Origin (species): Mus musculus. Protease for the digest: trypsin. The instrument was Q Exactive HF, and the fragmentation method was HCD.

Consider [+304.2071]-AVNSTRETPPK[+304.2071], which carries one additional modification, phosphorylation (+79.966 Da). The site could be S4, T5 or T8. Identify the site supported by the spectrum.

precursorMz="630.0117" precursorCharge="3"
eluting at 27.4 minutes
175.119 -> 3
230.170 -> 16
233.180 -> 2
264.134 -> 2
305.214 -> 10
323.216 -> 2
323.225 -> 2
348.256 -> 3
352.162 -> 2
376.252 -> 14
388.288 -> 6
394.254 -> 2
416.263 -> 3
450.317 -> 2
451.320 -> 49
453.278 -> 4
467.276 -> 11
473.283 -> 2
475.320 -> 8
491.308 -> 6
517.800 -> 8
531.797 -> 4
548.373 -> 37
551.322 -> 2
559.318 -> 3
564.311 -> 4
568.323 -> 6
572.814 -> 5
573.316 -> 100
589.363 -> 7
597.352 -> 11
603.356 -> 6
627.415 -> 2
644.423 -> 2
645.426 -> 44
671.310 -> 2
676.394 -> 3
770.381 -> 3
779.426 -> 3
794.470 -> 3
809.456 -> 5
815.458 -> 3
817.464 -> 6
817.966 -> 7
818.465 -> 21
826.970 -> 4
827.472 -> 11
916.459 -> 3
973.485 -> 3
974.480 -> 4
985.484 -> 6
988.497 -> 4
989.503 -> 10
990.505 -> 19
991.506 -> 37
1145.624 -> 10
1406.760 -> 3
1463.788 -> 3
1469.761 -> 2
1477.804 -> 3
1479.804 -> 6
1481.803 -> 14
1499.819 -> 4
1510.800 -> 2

Judged by b6(2+) at 467.276 and b7(2+) at 531.797, the fit is to T8 and not to T5. Fits T8, not S4: b6(2+) at 467.276, b7(2+) at 531.797 and b4 at 676.394. The site is T8, that is, [+304.2071]-AVNSTRET[+79.9663]PPK[+304.2071].

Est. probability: 99%
Matched peaks: 451.320: y1 +K[+304.2071] | 548.373: y2 +P | 645.426: y3 +P | 323.216: y3(2+) | 376.252: b1 +[+304.2071]-A | 475.320: b2 +V | 589.363: b3 +N | 676.394: b4 +S | 467.276: b6(2+) +TR | 531.797: b7(2+) +E | 627.415: y3-H2O | 1145.624: b8-H3PO4 | 573.316: b8-H3PO4(2+) | 348.256: a1 | 597.352: precursor-H3PO4(3+) | 305.214: cleaved tag